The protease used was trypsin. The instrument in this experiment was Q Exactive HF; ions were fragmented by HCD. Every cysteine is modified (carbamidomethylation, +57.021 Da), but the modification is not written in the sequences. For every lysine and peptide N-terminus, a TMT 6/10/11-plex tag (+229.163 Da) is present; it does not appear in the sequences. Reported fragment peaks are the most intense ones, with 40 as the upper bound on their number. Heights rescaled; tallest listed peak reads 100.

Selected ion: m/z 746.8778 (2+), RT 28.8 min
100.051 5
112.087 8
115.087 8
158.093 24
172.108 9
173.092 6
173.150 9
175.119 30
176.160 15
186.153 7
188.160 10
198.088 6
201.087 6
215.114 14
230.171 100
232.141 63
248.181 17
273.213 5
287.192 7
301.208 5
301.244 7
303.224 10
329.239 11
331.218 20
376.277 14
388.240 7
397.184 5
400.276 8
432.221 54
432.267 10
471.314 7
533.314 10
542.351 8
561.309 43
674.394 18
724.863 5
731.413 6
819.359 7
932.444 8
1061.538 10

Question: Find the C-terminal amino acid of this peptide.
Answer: Arginine [R].

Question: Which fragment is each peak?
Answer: 112.087 is Imm-R-17 | 158.093 is y1-17 | 173.092 is internal AE-28 | 175.119 is y1 | 201.087 is internal AE | 215.114 is y2-17 | 230.171 is cleaved tag | 232.141 is y2 | 303.224 is a1 | 331.218 is b1 | 432.221 is y4 | 432.267 is b2 | 533.314 is a3 | 561.309 is b3 | 674.394 is b4 | 731.413 is b5 | 819.359 is y8 | 932.444 is y9 | 1061.538 is b8

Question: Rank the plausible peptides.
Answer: TTEIGNTDAEGR
P(correct): 99%